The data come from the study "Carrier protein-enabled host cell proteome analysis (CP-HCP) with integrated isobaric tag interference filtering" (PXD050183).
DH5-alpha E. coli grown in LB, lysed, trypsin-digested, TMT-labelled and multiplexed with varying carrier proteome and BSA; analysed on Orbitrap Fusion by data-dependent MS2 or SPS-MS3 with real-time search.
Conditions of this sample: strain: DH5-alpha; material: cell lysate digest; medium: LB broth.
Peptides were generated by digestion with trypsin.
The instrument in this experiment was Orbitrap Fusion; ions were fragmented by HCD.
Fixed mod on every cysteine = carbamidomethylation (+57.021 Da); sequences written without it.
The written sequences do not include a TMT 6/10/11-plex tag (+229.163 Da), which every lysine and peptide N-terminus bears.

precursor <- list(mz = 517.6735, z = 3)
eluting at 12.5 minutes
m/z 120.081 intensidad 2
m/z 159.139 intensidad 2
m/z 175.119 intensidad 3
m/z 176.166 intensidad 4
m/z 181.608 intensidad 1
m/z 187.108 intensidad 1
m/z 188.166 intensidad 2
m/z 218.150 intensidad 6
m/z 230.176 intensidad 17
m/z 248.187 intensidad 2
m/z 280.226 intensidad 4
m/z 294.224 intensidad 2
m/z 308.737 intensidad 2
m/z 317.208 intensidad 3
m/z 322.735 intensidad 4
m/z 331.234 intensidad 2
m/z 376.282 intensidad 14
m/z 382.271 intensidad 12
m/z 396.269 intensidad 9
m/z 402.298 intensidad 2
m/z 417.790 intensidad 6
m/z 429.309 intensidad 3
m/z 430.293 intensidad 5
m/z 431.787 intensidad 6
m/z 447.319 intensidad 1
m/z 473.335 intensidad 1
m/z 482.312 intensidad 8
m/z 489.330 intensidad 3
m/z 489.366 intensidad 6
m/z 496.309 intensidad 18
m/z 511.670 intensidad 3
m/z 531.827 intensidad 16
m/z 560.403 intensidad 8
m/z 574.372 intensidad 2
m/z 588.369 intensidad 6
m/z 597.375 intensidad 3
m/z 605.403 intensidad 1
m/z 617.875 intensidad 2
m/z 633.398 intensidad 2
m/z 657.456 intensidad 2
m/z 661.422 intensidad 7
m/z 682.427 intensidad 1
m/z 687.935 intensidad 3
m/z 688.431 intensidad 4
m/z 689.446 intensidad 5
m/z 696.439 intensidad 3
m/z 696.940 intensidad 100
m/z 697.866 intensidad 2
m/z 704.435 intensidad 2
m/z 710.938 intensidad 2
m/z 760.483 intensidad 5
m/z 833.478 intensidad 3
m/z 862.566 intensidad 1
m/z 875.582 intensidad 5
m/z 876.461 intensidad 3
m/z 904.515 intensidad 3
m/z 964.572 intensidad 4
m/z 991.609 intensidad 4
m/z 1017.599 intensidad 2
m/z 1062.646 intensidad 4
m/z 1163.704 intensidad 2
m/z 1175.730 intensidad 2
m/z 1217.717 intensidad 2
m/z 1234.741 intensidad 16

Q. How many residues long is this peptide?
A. It has 8 residues.

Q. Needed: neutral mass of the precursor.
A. The m/z less the proton mass (1.00728), all multiplied by 3, is 1549.999 Da.

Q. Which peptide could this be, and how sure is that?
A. {"KGFAEAIK": "99%"}

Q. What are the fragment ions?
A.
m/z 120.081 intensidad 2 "immonium F"
m/z 159.139 intensidad 2 "?"
m/z 175.119 intensidad 3 "?"
m/z 176.166 intensidad 4 "?"
m/z 181.608 intensidad 1 "?"
m/z 187.108 intensidad 1 "?"
m/z 188.166 intensidad 2 "?"
m/z 218.150 intensidad 6 "?"
m/z 230.176 intensidad 17 "?"
m/z 248.187 intensidad 2 "?"
m/z 280.226 intensidad 4 "?"
m/z 294.224 intensidad 2 "b1++"
m/z 308.737 intensidad 2 "?"
m/z 317.208 intensidad 3 "?"
m/z 322.735 intensidad 4 "b2++"
m/z 331.234 intensidad 2 "?"
m/z 376.282 intensidad 14 "y1"
m/z 382.271 intensidad 12 "?"
m/z 396.269 intensidad 9 "b3++"
m/z 402.298 intensidad 2 "?"
m/z 417.790 intensidad 6 "?"
m/z 429.309 intensidad 3 "?"
m/z 430.293 intensidad 5 "?"
m/z 431.787 intensidad 6 "b4++"
m/z 447.319 intensidad 1 "?"
m/z 473.335 intensidad 1 "?"
m/z 482.312 intensidad 8 "?"
m/z 489.330 intensidad 3 "?"
m/z 489.366 intensidad 6 "y2"
m/z 496.309 intensidad 18 "b5++"
m/z 511.670 intensidad 3 "precursor-H2O+++"
m/z 531.827 intensidad 16 "b6++"
m/z 560.403 intensidad 8 "y3"
m/z 574.372 intensidad 2 "?"
m/z 588.369 intensidad 6 "b7++"
m/z 597.375 intensidad 3 "?"
m/z 605.403 intensidad 1 "?"
m/z 617.875 intensidad 2 "?"
m/z 633.398 intensidad 2 "?"
m/z 657.456 intensidad 2 "?"
m/z 661.422 intensidad 7 "?"
m/z 682.427 intensidad 1 "?"
m/z 687.935 intensidad 3 "?"
m/z 688.431 intensidad 4 "?"
m/z 689.446 intensidad 5 "y4"
m/z 696.439 intensidad 3 "?"
m/z 696.940 intensidad 100 "?"
m/z 697.866 intensidad 2 "?"
m/z 704.435 intensidad 2 "?"
m/z 710.938 intensidad 2 "?"
m/z 760.483 intensidad 5 "y5"
m/z 833.478 intensidad 3 "?"
m/z 862.566 intensidad 1 "b4"
m/z 875.582 intensidad 5 "?"
m/z 876.461 intensidad 3 "?"
m/z 904.515 intensidad 3 "?"
m/z 964.572 intensidad 4 "y7"
m/z 991.609 intensidad 4 "b5"
m/z 1017.599 intensidad 2 "?"
m/z 1062.646 intensidad 4 "b6"
m/z 1163.704 intensidad 2 "?"
m/z 1175.730 intensidad 2 "b7"
m/z 1217.717 intensidad 2 "?"
m/z 1234.741 intensidad 16 "?"

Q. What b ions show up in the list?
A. b1, b2, b3, b4, b5, b6 and b7.

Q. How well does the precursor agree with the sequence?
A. Theory gives m/z 517.6673; the error is then +12.0 ppm.

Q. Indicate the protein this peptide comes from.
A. Galactofuranose-binding protein YtfQ (ytfQ, P39325), residues 169 to 176.

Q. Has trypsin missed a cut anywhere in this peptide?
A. No cut occurred after K1, so the count is 1.